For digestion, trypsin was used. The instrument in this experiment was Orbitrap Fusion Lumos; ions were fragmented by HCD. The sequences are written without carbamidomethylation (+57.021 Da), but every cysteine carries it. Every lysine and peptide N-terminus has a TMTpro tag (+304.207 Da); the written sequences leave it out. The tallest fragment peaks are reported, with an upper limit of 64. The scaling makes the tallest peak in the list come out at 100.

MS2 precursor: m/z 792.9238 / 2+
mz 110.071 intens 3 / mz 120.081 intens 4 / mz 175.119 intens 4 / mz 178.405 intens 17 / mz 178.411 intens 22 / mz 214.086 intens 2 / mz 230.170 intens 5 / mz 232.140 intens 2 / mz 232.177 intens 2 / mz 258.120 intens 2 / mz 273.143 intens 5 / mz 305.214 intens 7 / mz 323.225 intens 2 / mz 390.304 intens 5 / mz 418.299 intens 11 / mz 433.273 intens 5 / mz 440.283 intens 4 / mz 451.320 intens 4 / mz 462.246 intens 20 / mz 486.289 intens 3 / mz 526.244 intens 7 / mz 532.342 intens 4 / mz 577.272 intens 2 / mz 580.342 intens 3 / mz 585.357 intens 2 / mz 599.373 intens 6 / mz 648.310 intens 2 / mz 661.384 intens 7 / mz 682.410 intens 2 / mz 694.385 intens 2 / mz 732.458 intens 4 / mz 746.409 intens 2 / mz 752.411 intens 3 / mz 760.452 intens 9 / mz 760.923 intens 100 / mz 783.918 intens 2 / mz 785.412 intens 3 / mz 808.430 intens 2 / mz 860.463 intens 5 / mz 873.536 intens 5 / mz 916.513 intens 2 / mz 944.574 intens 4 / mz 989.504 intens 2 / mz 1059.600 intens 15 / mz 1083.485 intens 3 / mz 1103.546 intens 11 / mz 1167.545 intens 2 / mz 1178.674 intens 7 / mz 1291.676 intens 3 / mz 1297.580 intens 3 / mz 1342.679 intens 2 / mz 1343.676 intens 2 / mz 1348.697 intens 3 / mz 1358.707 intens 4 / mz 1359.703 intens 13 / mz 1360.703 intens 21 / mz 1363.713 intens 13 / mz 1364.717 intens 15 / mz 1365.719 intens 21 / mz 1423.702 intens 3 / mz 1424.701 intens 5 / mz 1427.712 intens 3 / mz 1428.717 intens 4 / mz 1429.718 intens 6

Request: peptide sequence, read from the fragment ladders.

The precursor, m/z 792.9238 with charge state 2+, has neutral mass 1583.833 Da.

y ladder from the C-terminus, baseline water + proton = 19.018:
y1 175.119: +156.101 = R
y2 232.140: +57.021 = G
y4 526.244: +294.104 = maybe F + M(+15.99), or M + Y; order not shown
y? 1167.545: +641.301 = a stretch that the mass alone does not identify
Beyond the last y ion, up to the whole peptide (MH+): 417.30 = L/I with the terminal +304.21

b ladder as read from the N-terminus, with a proton (1.007) as the base:
b1 418.299: +417.292 = L/I with the terminal +304.21
b2 532.342: +114.043 = N
b3 661.384: +129.042 = E
b4 760.452: +99.068 = V
b5 873.536: +113.084 = L/I
b6 944.574: +71.038 = A
b7 1059.600: +115.026 = D

That gives LNEVLAD(294.104 Da)GR; these steps do not settle the rest. Any L could be I.

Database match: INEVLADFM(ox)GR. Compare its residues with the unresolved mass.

294.104 = FM(ox) (calculated 294.104)
The whole peptide comes to 1583.830 Da, against 1583.833 measured.

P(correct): 99%
Explained peaks:
| m/z | ion |
|---|---|
| 120.081 | imm. F |
| 175.119 | y_1 |
| 232.140 | y_2 |
| 305.214 | tag ion |
| 390.304 | a_1 |
| 418.299 | b_1 |
| 462.246 | y_4-CH4SO |
| 526.244 | y_4 |
| 532.342 | b_2 |
| 577.272 | y_5-CH4SO |
| 648.310 | y_6-CH4SO |
| 661.384 | b_3 |
| 732.458 | a_4 |
| 760.452 | b_4 |
| 760.923 | parent-CH4SO^2 |
| 783.918 | parent-H2O^2 |
| 860.463 | y_8-CH4SO |
| 873.536 | b_5 |
| 944.574 | b_6 |
| 989.504 | y_9-CH4SO |
| 1059.600 | b_7 |
| 1103.546 | y_10-CH4SO |
| 1167.545 | y_10 |